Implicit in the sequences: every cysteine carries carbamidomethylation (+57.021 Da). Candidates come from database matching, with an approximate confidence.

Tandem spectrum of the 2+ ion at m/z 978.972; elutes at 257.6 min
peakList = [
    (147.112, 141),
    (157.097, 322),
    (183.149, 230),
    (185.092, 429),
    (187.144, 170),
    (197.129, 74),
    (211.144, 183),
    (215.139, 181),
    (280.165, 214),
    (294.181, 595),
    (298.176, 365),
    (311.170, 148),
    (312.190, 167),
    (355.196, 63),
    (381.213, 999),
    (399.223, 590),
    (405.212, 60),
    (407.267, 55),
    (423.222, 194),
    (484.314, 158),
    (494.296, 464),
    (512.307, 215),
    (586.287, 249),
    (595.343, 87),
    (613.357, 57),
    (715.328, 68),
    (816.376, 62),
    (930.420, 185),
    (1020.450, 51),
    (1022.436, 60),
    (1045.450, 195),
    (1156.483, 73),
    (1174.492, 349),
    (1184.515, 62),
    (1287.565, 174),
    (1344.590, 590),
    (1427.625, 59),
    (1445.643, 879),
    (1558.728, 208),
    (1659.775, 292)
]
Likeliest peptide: SPITITGLEDNTEYEFK
P(correct): 0.99
Calculated mass: 1955.9364 Da
Share of listed intensity explained: 95%
Protein: Uncharacterized protein (TRIADDRAFT_63461, B3RIV0)
Position in protein: 424-440
Neutral mass: 1955.929 Da
Order not shown by the fragments: S1-P2
Assigned peaks:
ion	m/z
b4-H2O	381.21
y12	1445.64
y2	294.18
b4	399.22
y11	1344.59
b5-H2O	494.30
b2	185.09
b3	298.18
y9	1174.49
a2	157.10
y14	1659.78
y4	586.29
internal-PI-CO	183.15
b5	512.31
b3-H2O	280.17
y13	1558.73
y8	1045.45
y3	423.22
y7	930.42
internal-PI	211.14
internal-IT	215.14
y10	1287.57
internal-IT-CO	187.14
internal-PIT	312.19
a5	484.31
y1	147.11
b6-H2O	595.34
internal-IT-H2O	197.13
y9-H2O	1156.48
y5	715.33
y6	816.38
y3-H2O	405.21
y12-H2O	1427.63
b6	613.36

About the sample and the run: The sample comes from Trichoplax sp. H2. Experimental condition: material: whole animals. Protease: trypsin. Tandem mass spectra were obtained on Q Exactive by means of HCD fragmentation.